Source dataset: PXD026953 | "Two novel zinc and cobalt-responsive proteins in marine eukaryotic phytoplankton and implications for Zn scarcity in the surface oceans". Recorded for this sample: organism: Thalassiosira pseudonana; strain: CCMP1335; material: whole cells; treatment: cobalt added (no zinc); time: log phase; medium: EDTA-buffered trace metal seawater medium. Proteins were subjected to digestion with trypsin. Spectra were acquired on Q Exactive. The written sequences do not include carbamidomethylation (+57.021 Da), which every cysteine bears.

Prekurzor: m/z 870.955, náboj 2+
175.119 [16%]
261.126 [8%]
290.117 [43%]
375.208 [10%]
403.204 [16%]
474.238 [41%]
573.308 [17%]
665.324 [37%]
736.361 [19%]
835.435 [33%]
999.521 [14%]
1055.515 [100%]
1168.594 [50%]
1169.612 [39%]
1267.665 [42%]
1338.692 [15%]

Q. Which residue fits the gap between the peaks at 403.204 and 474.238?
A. The two peaks differ by 71.034; this matches alanine (A), residue mass 71.037.

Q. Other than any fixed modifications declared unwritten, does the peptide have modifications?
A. Yes (oxidation on M3).

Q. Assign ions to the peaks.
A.
* 175.12 = y1
* 261.13 = internal-M(ox)L
* 290.12 = b3
* 375.21 = a4
* 403.20 = b4
* 474.24 = b5
* 573.31 = b6
* 665.32 = y5
* 736.36 = y6
* 835.44 = y7
* 1055.52 = y9
* 1168.59 = y10
* 1267.67 = y11
* 1338.69 = y12

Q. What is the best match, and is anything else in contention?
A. {"AAM(ox)LAVLGYVAPETYR": "99%"}

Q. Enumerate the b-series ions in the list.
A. b3, b4, b5 and b6.

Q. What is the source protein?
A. Fucoxanthin-chlorophyll a-c binding protein, plastid (Lhcf11, B8BVI1, Thalassiosira pseudonana), residues 72 to 87.